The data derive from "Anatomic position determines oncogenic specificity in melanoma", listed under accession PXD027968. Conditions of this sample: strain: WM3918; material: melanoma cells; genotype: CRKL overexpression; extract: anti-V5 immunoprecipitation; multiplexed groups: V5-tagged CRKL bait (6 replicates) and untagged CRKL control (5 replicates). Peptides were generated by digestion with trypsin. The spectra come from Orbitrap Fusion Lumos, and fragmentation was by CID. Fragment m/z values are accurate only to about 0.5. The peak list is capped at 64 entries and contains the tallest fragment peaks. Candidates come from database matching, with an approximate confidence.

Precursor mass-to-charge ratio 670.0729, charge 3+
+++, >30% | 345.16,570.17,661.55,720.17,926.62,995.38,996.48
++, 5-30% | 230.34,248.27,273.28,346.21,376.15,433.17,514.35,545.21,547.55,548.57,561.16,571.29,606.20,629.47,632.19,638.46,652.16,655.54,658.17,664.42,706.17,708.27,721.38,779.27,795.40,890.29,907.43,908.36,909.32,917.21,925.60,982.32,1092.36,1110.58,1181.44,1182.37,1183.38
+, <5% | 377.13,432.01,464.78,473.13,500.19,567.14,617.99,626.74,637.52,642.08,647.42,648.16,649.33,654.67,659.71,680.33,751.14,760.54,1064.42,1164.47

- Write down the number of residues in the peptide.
  It has 13 residues.

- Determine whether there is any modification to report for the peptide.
  Yes, it is modified: a TMT 6/10/11-plex tag on the N-terminus, a TMT 6/10/11-plex tag on K10 and a TMT 6/10/11-plex tag on K13.

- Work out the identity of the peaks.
  y3 +PPK[TMT6plex] 570.17 | y8²⁺ 629.47 | b4 680.33 | b10²⁺ 720.17 | y1 or a2 376.15 | precursor-H2O³⁺ 664.42

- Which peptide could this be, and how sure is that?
  [TMT6plex]-SSYIAASTAK[TMT6plex]PPK[TMT6plex], probability 0.99

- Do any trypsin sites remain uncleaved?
  None.

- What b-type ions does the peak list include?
  b4 and b10.

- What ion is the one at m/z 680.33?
  That's b4 at m/z 680.33, in other words the first 4 residues (SSYI), charge 1+.